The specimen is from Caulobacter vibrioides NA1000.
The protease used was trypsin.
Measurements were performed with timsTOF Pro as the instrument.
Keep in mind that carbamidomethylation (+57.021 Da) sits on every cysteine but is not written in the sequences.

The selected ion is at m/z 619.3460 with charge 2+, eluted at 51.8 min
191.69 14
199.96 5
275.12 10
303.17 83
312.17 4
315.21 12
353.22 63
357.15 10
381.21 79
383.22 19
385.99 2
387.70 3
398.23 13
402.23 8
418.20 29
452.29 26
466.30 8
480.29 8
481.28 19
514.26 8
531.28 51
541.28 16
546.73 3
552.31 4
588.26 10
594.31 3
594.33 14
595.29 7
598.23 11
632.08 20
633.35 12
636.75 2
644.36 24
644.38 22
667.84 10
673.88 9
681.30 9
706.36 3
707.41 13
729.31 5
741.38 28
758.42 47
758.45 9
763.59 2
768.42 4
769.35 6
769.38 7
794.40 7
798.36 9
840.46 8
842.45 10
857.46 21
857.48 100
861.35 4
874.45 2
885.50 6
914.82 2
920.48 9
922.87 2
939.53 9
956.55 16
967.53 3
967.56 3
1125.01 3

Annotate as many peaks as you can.
303.17 y2+ | 418.20 y3+ | 531.28 y4+ | 644.38 y5+ | 758.42 y6+ | 857.48 y7+ | 956.55 y8+ | 381.21 b4+ | 480.29 b5+ | 594.33 b6+ | 707.41 b7+ | 514.26 y4-NH3+ | 741.38 y6-NH3+ | 840.46 y7-NH3+ | 939.53 y8-NH3+ | 353.22 a4+ | 452.29 a5+

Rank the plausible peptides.
(-17.03)-QGLVVNLIDQR [99%]

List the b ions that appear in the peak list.
b4, b5, b6 and b7.